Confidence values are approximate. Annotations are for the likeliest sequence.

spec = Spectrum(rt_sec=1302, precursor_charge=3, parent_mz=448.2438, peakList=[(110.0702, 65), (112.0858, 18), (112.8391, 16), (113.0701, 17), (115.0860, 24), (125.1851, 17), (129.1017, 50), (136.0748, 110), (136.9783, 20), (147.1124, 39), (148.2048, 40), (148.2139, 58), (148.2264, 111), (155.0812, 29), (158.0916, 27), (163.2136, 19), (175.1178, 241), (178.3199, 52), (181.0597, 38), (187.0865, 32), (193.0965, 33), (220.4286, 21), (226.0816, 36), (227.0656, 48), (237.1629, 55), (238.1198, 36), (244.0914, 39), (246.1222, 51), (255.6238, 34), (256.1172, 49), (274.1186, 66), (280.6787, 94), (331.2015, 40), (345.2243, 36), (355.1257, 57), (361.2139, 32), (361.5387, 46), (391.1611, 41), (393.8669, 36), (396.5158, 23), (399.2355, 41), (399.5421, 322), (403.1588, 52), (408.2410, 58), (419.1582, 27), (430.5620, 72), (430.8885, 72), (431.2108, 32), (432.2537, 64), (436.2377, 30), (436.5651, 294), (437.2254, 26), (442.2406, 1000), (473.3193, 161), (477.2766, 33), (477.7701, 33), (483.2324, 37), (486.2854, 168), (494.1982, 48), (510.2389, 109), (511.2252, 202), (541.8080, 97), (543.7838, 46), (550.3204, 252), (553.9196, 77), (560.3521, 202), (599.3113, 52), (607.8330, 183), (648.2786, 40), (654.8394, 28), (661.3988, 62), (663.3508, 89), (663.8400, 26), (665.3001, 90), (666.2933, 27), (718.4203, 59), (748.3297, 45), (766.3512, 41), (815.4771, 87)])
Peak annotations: y1 at 147.1124, y4 at 473.3193, y4^2 at 237.1629, y5 at 560.3521, y5^2 at 280.6787, y6 at 661.3988, y6^2 at 331.2015, y7 at 718.4203, y8 at 815.4771, y8^2 at 408.2410, y9^2 at 486.2854, y10^2 at 550.3204, y11^2 at 607.8330, b2 at 244.0914, y1-18 at 129.1017, y8-18^2 at 399.2355, y10-17^2 at 541.8080, b2-18 at 226.0816, b2-17 at 227.0656, b3-17 at 355.1257, b4-18 at 510.2389, b4-17 at 511.2252, b4-18^2 at 255.6238, b4-17^2 at 256.1172, b6-17 at 665.3001, b7-17 at 766.3512, precursor-18^3 at 442.2406, int(PG) at 155.0812, R-17 immonium at 112.0858
Possible identities:
* QDQRPGTSGLRK - firm, 99%
Modified residues: none | Monoisotopic mass: 1341.7113 Da | Precursor mass error: -1.3 ppm | Share of listed intensity explained: 54% | Bonds covered: 9 of 11 | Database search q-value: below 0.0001 | Cleavage: one end was not made by the enzyme | Residues whose order the peaks leave open: G9-R11

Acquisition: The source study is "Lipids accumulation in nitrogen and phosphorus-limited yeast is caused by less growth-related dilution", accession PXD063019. Organisms in this study: Yarrowia lipolytica and Rhodotorula toruloides. Recorded for this sample: strain: IFO0880; material: cells; method: label-free data-dependent acquisition, Orbitrap Fusion Lumos. Digestion of the proteins employed trypsin. Fragmentation type: HCD.